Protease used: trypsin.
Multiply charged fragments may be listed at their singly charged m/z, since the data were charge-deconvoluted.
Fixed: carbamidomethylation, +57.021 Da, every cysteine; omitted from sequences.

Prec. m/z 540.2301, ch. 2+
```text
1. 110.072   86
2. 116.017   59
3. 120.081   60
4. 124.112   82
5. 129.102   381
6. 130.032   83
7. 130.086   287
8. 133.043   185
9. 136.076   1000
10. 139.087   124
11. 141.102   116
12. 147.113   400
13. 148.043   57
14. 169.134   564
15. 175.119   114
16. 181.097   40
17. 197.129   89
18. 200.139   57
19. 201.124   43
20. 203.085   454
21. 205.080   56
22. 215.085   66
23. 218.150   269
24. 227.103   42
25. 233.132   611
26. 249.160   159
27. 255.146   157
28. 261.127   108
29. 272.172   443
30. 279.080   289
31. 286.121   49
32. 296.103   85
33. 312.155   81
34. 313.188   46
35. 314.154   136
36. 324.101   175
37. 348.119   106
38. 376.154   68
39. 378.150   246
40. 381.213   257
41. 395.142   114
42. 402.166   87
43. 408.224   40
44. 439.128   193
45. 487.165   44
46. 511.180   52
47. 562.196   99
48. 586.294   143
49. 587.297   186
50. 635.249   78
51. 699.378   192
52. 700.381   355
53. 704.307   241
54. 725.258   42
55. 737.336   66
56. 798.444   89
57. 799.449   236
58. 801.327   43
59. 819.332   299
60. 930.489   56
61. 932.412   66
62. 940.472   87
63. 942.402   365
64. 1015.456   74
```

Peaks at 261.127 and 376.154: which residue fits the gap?
The residue matching the gap of 115.027 is aspartate (D), residue mass 115.027.

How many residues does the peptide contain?
8 residues.

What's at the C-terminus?
Lysine (K)

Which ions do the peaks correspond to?
y1+ (147.113); y2+ (218.150); y3+ (381.213); y5+ (704.307); y6+ (819.332); y7+ (932.412); b2+ (261.127); b3+ (376.154); y1-H2O+ (129.102); y1-NH3+ (130.086); y2-H2O+ (200.139); y2-NH3+ (201.124); y6-H2O+ (801.327); b2-CH4SO+ (197.129); b3-CH4SO+ (312.155); b5-CH4SO+ (635.249); a2+ (233.132); internal-DYC (439.128); internal-YCY (487.165); immonium C(cam) (133.043); immonium Y (136.076)

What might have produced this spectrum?
M(ox)LDYCYAK
Confidence: very strong, 99%
Other contenders: -

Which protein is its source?
Actin-like protein 6A (LOC118279756, A0A9R0F364, Spodoptera frugiperda), residues 111 to 118 (not unique: other genes encoding it, 3).

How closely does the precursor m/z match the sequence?
The error is -0.7 ppm, given a calculated m/z of 540.2305.

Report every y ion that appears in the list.
y1, y2, y3, y5, y6 and y7.